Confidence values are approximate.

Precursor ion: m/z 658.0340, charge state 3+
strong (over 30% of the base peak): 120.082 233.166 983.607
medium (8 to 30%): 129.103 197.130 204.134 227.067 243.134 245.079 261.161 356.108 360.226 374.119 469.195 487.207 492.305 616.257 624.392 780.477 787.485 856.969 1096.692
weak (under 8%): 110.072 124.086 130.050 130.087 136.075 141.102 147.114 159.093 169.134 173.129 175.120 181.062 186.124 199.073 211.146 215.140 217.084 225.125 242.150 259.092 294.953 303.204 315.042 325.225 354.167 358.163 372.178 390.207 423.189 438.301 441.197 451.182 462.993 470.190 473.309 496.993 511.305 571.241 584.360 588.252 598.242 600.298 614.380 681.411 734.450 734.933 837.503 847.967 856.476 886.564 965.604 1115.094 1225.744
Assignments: immonium F 120.082; y1-H2O 129.103; y1-NH3 130.087; y1 147.114; immonium W 159.093; int(PV-CO) 169.134; y2-H2O 186.124; int(PV) 197.130; y2 204.134; int(IP) 211.146; int(IE-CO) 215.140; int(ED-CO) 217.084; int(IE-H2O) 225.125; int(ED-H2O) 227.067; a2 233.166; int(IE) 243.134; int(ED) 245.079; b2 261.161; y3 303.204; int(PVK) 325.225; int(ELQ(deam)-H2O) 354.167; int(EDE-H2O) 356.108; int(IED) 358.163; y4 360.226; int(ELQ(deam)) 372.178; int(EDE) 374.119; b3 390.207; y5 473.309; int(IEDE) 487.207; y9(2+) 492.305; int(PVKW) 511.305; b5-H2O 616.257; int(PVKWI) 624.392; int(PVKWIG) 681.411; y13(2+) 734.450; y7 787.485; y15-NH3(2+) 847.967; y15(2+) 856.476; y8 886.564; y9 983.607; y10 1096.692; y11 1225.744
Proposed peptide: FIEDELQ(deam)IPVKWIGVGK (very strong, 99%)
Chemical formula: C94H146N20O26
Precursor mass error: +4.3 ppm
Share of listed intensity explained: 83%
Cleavages seen: 13 of 16
Protein match: Adenylosuccinate synthetase isozyme 2 (ADSS2, P30520)
Residues: 431-447
Order not fixed by the main ion series: F1-I2, E5-L6, K11-W12

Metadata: Sample organism: Homo sapiens. Proteins were digested with trypsin. Fragmentation was done with HCD.